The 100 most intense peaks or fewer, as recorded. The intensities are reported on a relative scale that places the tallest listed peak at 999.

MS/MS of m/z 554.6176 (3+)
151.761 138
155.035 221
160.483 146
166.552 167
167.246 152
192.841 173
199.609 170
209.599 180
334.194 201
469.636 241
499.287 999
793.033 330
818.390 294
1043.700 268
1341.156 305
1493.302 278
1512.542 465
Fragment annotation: 499.29 b5
ID: LKGEATVSFDDPPSAK
Probability: 60%
Not ruled out: anything else (40%)
Observed mass: 1660.831 Da

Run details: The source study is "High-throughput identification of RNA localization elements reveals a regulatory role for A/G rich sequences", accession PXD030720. The sample is from Mus musculus. Proteins were digested with trypsin. Acquisition was done on Q Exactive HF. Multiply charged fragments may be listed at their singly charged m/z, since the data were charge-deconvoluted.